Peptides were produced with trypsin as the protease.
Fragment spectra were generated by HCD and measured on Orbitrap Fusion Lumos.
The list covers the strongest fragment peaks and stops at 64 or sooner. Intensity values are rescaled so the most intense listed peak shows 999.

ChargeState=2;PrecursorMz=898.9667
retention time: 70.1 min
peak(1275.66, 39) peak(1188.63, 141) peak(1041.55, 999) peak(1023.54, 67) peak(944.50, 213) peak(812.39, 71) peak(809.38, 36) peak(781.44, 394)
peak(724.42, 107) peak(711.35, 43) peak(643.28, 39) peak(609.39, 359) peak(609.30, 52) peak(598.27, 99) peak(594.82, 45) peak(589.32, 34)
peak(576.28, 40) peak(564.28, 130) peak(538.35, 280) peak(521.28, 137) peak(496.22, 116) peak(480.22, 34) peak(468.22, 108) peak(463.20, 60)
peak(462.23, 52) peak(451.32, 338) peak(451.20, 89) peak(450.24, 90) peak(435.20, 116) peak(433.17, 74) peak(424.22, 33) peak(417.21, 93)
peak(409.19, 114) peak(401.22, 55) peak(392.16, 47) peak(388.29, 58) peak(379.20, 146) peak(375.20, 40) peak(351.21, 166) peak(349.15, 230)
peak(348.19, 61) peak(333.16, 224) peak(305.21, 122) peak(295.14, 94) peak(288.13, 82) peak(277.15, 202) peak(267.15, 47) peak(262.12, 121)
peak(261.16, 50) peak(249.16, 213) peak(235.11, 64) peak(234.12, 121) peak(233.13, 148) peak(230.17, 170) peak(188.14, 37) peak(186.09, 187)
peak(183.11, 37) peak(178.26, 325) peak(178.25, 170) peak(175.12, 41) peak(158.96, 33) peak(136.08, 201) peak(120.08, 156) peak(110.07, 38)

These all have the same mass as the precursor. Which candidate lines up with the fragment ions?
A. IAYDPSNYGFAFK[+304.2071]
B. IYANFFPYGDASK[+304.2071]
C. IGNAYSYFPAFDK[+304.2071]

Select B (IYANFFPYGDASK[+304.2071]). Totals of matched b and y ions: 2 for A, 14 for B and 1 for C.

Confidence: confident
Peak annotations: 451.32 -> y1+, 538.35 -> y2+, 609.39 -> y3+, 724.42 -> y4+, 781.44 -> y5+, 944.50 -> y6+, 1041.55 -> y7+, 521.28 -> y7++, 1188.63 -> y8+, 594.82 -> y8++, 277.15 -> b2+, 348.19 -> b3+, 462.23 -> b4+, 609.30 -> b5+, 1023.54 -> y7-H2O+, 249.16 -> a2+, 186.09 -> AN internal, 234.12 -> NF-CO internal, 235.11 -> YA internal, 262.12 -> NF internal, 267.15 -> FF-CO internal, 295.14 -> FF internal, 333.16 -> ANF internal, 349.15 -> YAN internal, 409.19 -> NFF internal, 433.17 -> PYGD internal, 480.22 -> ANFF internal, 496.22 -> YANF internal, 120.08 -> imm(F), 136.08 -> imm(Y), 305.21 -> intact tag